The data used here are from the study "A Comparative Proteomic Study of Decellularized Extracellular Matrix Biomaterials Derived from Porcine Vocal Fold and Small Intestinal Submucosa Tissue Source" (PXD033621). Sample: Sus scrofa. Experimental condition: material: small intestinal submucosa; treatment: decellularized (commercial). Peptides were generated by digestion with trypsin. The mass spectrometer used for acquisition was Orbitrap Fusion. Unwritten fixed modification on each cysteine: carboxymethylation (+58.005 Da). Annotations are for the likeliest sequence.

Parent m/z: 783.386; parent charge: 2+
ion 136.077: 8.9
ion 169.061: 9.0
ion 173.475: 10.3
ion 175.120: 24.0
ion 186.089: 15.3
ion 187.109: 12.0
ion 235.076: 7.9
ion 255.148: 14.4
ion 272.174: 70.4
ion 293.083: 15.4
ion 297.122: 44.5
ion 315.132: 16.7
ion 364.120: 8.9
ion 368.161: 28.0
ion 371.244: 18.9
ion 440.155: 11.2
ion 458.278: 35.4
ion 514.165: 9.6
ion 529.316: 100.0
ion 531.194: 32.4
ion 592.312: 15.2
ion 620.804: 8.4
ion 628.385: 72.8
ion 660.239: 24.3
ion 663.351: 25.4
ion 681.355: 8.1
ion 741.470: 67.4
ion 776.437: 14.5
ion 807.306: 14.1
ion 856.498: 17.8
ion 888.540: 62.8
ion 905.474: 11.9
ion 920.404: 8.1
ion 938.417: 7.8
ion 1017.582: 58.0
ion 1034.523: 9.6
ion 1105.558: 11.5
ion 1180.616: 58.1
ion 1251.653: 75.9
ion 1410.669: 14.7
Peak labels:
175.12,y1
272.17,y2
371.24,y3
458.28,y4
529.32,y5
628.39,y6
741.47,y7
888.54,y8
1017.58,y9
1180.62,y10
1251.65,y11
315.13,b3
255.15,y2-17
681.36,y12-18^2
169.06,b2-18
297.12,b3-18
368.16,b4-18
531.19,b5-18
660.24,b6-18
807.31,b7-18
186.09,int GQ
187.11,int SV
235.08,int AM[Dioxidation]
293.08,int M[Dioxidation]E
364.12,int AM[Dioxidation]E
440.16,int M[Dioxidation]EF
Potential peptides: {"EGQAM[Dioxidation]EFLVASVPR": "probable, 90%"}
Mods: dioxidation on M5
Calculated mass: 1564.7555 Da
Bonds covered: 11 of 13
Precursor neutral mass: 1564.757 Da